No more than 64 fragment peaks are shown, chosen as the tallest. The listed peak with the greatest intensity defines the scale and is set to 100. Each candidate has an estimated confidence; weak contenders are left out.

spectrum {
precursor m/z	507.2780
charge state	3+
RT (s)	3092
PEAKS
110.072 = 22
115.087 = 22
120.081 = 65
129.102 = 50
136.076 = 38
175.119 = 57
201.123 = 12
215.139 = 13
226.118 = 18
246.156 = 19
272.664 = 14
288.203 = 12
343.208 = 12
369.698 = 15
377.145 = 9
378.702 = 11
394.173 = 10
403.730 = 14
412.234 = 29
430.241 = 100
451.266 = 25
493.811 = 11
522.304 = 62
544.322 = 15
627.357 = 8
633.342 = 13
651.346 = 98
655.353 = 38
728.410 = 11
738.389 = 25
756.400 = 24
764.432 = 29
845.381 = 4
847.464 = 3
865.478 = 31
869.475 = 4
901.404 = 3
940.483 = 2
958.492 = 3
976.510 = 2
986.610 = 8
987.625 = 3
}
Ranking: {"RSVSPQTLEAYIR": "confident, 99%"}
Modified residues: none
Chemical formula: C66H110N20O21
Error: -2.1 ppm
Intensity explained: 69%
Observed mass: 1518.812 Da
Stretches of unproven order: R1-V3, P5-Q6
Matched peaks: b4 at 430.24 | y5 at 651.35 | y4 at 522.30 | y1 at 175.12 | b6 at 655.35 | immonium Y at 136.08 | y7 at 865.48 | b4-H2O at 412.23 | y6 at 764.43 | b7-H2O at 738.39 | y3 at 451.27 | b7 at 756.40 | PQ internal at 226.12 | b7-H2O++ at 369.70 | TL internal at 215.14 | b3 at 343.21 | y2 at 288.20 | b7++ at 378.70 | a7 at 728.41 | a6 at 627.36 | y7-H2O at 847.46 | y8-NH3 at 976.51

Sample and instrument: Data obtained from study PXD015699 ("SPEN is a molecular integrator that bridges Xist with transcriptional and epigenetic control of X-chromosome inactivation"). The sample analysed here came from Mus musculus. The sample: material: nuclear extract; extract: GFP-trap immunoprecipitate. The peptides result from digestion with trypsin. Mass spectrometer Q Exactive HF-X, fragmentation HCD.